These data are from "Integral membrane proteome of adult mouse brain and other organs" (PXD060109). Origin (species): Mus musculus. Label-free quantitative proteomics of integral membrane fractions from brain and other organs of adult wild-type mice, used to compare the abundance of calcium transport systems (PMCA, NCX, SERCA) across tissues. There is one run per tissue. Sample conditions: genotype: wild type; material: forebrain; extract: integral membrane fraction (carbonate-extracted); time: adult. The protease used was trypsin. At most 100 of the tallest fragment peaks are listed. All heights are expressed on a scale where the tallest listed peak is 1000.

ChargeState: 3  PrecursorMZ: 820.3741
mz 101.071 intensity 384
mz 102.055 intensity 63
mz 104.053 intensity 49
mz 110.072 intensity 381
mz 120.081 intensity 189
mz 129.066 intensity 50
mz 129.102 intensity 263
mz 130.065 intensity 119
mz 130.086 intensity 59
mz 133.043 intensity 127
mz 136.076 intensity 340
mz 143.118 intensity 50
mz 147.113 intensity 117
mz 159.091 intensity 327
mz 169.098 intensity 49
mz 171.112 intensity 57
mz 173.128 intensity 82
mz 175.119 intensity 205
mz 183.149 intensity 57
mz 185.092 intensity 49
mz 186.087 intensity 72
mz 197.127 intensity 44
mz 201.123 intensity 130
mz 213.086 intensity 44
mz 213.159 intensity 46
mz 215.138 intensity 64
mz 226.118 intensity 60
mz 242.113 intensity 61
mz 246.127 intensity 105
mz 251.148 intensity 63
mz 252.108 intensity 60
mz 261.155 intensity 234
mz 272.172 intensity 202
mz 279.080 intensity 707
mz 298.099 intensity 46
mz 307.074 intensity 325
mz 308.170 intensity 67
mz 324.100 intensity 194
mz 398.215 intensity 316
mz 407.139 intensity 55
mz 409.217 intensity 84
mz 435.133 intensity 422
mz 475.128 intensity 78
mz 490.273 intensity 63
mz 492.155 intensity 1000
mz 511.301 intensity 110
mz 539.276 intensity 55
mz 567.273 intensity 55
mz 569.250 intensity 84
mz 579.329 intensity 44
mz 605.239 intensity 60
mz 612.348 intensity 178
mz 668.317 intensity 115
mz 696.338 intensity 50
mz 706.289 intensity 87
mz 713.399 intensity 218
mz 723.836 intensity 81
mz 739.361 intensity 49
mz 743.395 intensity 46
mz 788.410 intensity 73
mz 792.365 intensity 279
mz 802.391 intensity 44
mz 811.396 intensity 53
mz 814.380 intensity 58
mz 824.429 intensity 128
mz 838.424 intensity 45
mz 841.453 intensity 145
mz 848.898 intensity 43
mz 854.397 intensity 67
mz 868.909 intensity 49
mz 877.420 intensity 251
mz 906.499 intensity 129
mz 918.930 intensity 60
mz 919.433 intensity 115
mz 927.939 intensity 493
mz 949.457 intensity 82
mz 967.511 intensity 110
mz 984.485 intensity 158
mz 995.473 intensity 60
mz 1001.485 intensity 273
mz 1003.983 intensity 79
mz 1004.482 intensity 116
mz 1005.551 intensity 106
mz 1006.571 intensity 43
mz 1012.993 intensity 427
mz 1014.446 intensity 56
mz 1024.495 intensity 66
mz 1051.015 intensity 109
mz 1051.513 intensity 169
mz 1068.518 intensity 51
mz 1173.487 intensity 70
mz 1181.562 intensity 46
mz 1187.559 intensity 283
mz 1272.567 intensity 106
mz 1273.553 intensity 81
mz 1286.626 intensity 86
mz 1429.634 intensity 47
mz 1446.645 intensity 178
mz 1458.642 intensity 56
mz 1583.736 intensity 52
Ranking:
#1 C(cam)YQ(-nh3)GLTGLHC(cam)VWC(cam)QTTLHNK [medium]
Matched peaks:
| m/z | ion |
|---|---|
| 101.071 | immonium Q |
| 110.072 | immonium H |
| 129.102 | y1-H2O |
| 130.086 | y1-NH3 |
| 133.043 | a1 |
| 136.076 | immonium Y |
| 143.118 | int(GL-CO) |
| 147.113 | y1 |
| 159.091 | immonium W |
| 171.112 | int(GL) |
| 197.127 | int(LT-H2O) |
| 215.138 | int(LT) |
| 251.148 | int(LH) |
| 252.108 | int(HN) |
| 261.155 | y2 |
| 298.099 | int(HC(cam)) |
| 308.170 | int(GLH) |
| 324.100 | b2 |
| 398.215 | y3 |
| 407.139 | a3 |
| 409.217 | int(TGLH) |
| 435.133 | b3 |
| 475.128 | b4-NH3 |
| 492.155 | b4 |
| 511.301 | y4 |
| 605.239 | b5 |
| 612.348 | y5 |
| 706.289 | b6 |
| 713.399 | y6 |
| 723.836 | y11 2+ |
| 792.365 | y12 2+ |
| 814.380 | p-H2O 3+ |
| 824.429 | y7-NH3 |
| 841.453 | y7 |
| 848.898 | y13 2+ |
| 868.909 | y14-NH3 2+ |
| 877.420 | y14 2+ |
| 918.930 | y15-H2O 2+ |
| 919.433 | y15-NH3 2+ |
| 927.939 | y15 2+ |
| 984.485 | y16 2+ |
| 1001.485 | y8 |
| 1003.983 | y17-H2O 2+ |
| 1004.482 | y17-NH3 2+ |
| 1012.993 | y17 2+ |
| 1068.518 | y18 2+ |
| 1173.487 | b10 |
| 1187.559 | y9 |
| 1272.567 | b11 |
| 1286.626 | y10 |
| 1429.634 | y11-NH3 |
| 1446.645 | y11 |
| 1458.642 | b12 |
| 1583.736 | y12 |